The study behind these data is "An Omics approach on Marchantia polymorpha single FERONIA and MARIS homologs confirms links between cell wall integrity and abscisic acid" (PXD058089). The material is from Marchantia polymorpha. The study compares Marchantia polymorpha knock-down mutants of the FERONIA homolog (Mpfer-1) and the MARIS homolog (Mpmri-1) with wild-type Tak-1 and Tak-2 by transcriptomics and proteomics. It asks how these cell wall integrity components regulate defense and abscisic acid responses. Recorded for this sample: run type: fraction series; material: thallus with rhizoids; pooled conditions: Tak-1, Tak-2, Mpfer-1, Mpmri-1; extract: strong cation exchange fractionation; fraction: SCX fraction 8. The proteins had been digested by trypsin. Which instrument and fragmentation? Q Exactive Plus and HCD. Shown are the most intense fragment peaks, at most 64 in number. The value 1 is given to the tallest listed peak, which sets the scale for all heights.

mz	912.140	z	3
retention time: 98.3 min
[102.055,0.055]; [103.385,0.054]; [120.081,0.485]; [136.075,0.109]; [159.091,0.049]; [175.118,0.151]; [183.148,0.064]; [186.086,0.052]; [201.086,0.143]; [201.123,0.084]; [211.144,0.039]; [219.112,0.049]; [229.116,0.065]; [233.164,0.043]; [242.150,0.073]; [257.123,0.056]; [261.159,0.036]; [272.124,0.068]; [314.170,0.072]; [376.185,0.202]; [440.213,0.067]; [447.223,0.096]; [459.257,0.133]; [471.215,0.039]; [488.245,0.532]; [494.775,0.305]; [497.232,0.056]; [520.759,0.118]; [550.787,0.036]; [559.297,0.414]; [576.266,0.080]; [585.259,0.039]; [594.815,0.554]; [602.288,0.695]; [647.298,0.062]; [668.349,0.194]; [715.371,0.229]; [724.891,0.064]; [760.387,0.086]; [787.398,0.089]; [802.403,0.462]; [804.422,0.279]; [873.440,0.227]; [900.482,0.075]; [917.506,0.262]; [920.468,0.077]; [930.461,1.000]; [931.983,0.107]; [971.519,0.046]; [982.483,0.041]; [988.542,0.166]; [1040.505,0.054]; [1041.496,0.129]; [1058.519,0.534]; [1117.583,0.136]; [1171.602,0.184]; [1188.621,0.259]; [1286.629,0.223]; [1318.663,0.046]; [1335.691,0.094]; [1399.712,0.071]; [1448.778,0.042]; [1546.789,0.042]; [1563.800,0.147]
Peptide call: PIDNGPPILAEAFLDIQGASINPSER 99%
Modified residues: none | Explained intensity: 78% | Bond coverage: 19 of 25 | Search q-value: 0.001 | Measured neutral mass: 2733.398 Da | Residues whose order the peaks leave open: P1-I2, D3-N4, P6-I8, P23-E25
Ion assignments: 102.06 -> imm E, 120.08 -> imm F, 175.12 -> y1, 183.15 -> a2, 186.09 -> QG internal, 201.09 -> AE internal, 201.12 -> SI internal, 211.14 -> b2, 219.11 -> AF internal, 229.12 -> ID internal, 233.16 -> FL-CO internal, 242.15 -> IQ internal, 257.12 -> QGA internal, 261.16 -> FL internal, 272.12 -> AEA internal, 314.17 -> LAE internal, 376.19 -> FLD internal, 440.21 -> b4, 447.22 -> AFLD internal, 471.22 -> y4-NH3, 488.25 -> y4, 497.23 -> b5, 520.76 -> y10-H2O^2+, 585.26 -> y5-NH3, 602.29 -> y5, 715.37 -> y6, 787.40 -> b8-NH3, 802.40 -> y7, 804.42 -> b8, 873.44 -> y8, 900.48 -> b9-NH3, 917.51 -> b9, 930.46 -> y9, 971.52 -> b10-NH3, 988.54 -> b10, 1040.51 -> y10-H2O, 1041.50 -> y10-NH3, 1058.52 -> y10, 1117.58 -> b11, 1171.60 -> y11, 1188.62 -> b12, 1286.63 -> y12, 1318.66 -> b13-NH3, 1335.69 -> b13, 1399.71 -> y13, 1448.78 -> b14, 1546.79 -> y14, 1563.80 -> b15